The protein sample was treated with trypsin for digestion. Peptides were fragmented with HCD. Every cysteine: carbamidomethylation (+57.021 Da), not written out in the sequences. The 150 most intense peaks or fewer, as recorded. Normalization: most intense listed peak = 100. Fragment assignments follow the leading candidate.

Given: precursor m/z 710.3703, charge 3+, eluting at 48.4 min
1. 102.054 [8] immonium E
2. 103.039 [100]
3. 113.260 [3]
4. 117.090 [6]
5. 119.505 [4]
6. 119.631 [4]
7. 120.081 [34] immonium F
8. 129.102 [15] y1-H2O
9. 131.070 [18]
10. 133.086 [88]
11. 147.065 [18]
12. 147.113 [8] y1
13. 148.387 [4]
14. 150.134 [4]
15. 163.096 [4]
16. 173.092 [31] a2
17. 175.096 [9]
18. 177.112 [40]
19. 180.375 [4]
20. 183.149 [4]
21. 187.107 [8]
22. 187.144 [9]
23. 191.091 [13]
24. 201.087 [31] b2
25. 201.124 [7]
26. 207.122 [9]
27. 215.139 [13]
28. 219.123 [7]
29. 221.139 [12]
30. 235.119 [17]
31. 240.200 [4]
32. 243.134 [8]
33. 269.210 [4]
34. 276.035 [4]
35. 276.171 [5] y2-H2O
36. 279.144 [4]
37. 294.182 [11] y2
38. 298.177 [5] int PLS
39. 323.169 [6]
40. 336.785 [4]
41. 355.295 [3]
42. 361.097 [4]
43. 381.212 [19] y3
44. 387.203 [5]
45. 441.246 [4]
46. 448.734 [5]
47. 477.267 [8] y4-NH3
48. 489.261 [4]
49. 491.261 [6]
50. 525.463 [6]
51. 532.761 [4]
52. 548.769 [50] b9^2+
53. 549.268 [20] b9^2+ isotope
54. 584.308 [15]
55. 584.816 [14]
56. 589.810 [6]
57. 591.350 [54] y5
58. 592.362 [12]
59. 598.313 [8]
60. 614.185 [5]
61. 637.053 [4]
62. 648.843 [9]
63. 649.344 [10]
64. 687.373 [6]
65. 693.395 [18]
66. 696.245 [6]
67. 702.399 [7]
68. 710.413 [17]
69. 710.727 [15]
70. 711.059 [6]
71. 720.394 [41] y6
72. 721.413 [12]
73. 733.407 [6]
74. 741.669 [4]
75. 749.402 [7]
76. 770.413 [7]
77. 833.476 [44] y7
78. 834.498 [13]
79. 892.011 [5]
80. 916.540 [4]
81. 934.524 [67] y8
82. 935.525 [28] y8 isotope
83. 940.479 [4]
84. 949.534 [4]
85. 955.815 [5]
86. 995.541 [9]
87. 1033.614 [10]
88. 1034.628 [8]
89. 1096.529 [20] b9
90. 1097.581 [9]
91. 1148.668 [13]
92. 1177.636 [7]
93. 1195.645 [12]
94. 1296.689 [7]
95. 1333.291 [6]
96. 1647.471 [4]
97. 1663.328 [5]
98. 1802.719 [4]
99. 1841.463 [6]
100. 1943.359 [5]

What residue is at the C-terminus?
Lysine, written K.

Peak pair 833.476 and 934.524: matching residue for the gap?
They sit 101.048 apart, and that matches threonine (T) (residue mass 101.048).

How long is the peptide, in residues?
The peptide has 18 residues.

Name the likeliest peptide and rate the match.
AEFKKETFDVTLEPLSFK
Estimated confidence: 0.90
Next best: none